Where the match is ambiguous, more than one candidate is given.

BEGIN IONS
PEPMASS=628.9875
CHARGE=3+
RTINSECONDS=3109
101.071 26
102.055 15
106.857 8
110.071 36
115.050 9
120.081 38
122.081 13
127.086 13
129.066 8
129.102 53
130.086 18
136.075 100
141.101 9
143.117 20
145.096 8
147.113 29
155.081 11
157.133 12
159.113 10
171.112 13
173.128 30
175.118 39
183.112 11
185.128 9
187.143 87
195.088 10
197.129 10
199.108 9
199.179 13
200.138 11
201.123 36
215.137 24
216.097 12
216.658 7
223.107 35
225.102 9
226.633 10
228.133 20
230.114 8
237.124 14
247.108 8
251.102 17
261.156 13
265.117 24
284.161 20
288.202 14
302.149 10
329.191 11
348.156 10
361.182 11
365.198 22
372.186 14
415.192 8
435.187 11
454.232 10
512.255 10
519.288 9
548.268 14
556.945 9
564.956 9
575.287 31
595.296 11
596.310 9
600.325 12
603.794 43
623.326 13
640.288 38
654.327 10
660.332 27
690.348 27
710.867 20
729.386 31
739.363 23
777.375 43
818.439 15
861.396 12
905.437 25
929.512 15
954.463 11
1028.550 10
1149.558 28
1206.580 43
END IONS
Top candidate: ISTYTIGPFQSSK[+114.0429]GER
Confidence in the match: 0.99
Theoretical neutral mass: 1883.9377 Da
Error: +1.6 ppm
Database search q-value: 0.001
Precursor neutral mass: 1883.941 Da
Assignments: 101.071: Imm-Q; 102.055: Imm-E; 120.081: Imm-F; 136.075: Imm-Y; 173.128: a2; 175.118: y1; 183.112: b2-H2O; 201.123: b2; 284.161: b3-H2O; 302.149: internal GPF; 361.182: y3; 548.268: b5-H2O; 575.287: y9^2; 603.794: y10^2; 660.332: y11^2; 690.348: y5; 710.867: y12^2; 777.375: y6; 905.437: y7; 1149.558: y9; 1206.580: y10

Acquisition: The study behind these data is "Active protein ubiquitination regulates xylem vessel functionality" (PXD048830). Origin (species): Arabidopsis thaliana. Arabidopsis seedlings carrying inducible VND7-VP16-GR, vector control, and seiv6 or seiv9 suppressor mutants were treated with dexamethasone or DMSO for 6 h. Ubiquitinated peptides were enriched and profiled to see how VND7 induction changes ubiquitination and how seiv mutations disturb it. The peptides come from proteins digested with trypsin. Spectra were acquired by HCD fragmentation; the instrument was Q Exactive Plus.